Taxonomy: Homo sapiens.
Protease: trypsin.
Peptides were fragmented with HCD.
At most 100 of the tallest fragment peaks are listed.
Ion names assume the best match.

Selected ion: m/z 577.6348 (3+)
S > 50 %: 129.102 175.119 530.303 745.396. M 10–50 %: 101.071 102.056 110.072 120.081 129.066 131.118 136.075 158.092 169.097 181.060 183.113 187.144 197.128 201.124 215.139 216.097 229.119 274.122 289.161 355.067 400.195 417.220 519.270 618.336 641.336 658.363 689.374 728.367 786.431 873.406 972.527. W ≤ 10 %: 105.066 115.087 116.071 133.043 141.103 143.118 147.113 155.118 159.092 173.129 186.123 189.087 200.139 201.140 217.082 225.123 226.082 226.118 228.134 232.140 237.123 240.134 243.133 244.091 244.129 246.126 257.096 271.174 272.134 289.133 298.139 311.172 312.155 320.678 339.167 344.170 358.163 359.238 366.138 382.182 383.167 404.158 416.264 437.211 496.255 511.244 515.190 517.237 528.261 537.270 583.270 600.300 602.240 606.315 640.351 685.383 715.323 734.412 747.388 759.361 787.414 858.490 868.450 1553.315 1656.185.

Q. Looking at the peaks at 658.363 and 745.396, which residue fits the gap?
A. The step is 87.033; serine (S) has residue mass 87.032 and matches it.

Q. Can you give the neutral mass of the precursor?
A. 1729.883 Da. Working: subtract the proton mass 1.00728 from the m/z, then multiply by 3.

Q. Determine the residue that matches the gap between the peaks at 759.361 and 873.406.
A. The residue mass of asparagine (N) is 114.043, which matches the gap of 114.045.

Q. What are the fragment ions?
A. 175.119 = y(1) +R, 289.161 = y(2) +N, 417.220 = y(3) +Q, 530.303 = y(4) +I, 658.363 = y(5) +Q, 745.396 = y(6) +S, 858.490 = y(7) +L, 972.527 = y(8) +N, 274.122 = b(2) +IC[+57.0215], 517.237 = b(4) +KD, 759.361 = b(6) +LE, 873.406 = b(7) +N, 437.211 = b(7) 2+, 537.270 = b(9) 2+ +LS, 158.092 = y(1)-NH3, 272.134 = y(2)-NH3, 400.195 = y(3)-NH3, 641.336 = y(5)-NH3, 728.367 = y(6)-NH3, 528.261 = b(9)-H2O 2+, 246.126 = a(2), 358.163 = internal DLE, 404.158 = internal C[+57.0215]KD, 101.071 = Q immonium, 102.056 = E immonium, 133.043 = C(cam) immonium

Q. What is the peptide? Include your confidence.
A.
- IC[+57.0215]KDLENLSQIQNR (prob. 99%)

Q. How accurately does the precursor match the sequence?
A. Error +2.6 ppm vs. calculated m/z 577.6333.

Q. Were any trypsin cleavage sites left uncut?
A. 1: after K3.

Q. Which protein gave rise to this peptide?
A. Antiviral innate immune response receptor RIG-I (RIGI, O95786), residues 489 to 502.